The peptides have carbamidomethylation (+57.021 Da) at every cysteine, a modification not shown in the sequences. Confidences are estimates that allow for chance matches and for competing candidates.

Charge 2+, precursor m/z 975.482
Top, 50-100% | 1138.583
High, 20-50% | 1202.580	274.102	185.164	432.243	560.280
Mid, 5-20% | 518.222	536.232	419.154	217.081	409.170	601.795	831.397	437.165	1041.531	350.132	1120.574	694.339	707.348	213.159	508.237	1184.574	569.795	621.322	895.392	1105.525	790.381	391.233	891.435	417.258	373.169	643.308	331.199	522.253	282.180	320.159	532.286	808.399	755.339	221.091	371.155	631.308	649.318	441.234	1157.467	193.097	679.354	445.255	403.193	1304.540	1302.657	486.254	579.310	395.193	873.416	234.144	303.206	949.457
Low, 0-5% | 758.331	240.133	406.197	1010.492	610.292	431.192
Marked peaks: 395.193 = y3 +M[Oxidation]TK, 643.308 = y5 +FT, 758.331 = y6 +D, 895.392 = y7 +H, 1105.525 = y9 +PI, 1202.580 = y10 +P, 601.795 = y10++, 213.159 = b2 +VI, 486.254 = b5 +SEG, 649.318 = b6 +Y, 579.310 = y5-CH4SO, 694.339 = y6-CH4SO, 831.397 = y7-CH4SO, 1041.531 = y9-CH4SO, 1138.583 = y10-CH4SO, 1184.574 = y10-H2O, 569.795 = y10-CH4SO++, 282.180 = b3-H2O, 631.308 = b6-H2O, 185.164 = a2, 621.322 = a6, 274.102 = int SEG, 320.159 = int GYV, 350.132 = int EGY, 437.165 = int SEGY, 445.255 = int PPIH, 560.280 = int PPIHD, 610.292 = int PIHDF, 707.348 = int PPIHDF
Call: VISEGYVPPIHDFTM[Oxidation]TK (confidence 99%)
PTMs: oxidation on M15
Intensity explained: 59%
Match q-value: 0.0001
Taxon: Flavobacterium johnsoniae
Observed mass: 1948.949 Da
Stretches of unproven order: V1-I2, S3-G5, P9-I10, F13-T14, M15-K17
Likely interfering peptide: KEYLLFTDADCYPTSK, charge 2, m/z 975.96; its peaks: 234.144 = y2, 432.243 = y4, 755.339 = y6, 1157.467 = y10, 1304.540 = y11

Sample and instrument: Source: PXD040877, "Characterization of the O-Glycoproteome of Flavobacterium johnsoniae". The sample derives from Flavobacterium johnsoniae UW101. Recorded for this sample: strain: UW101; material: soluble fraction; extract: SDS-PAGE gel bands, trypsin digest. The digesting enzyme was trypsin. Measured on Orbitrap Fusion Lumos.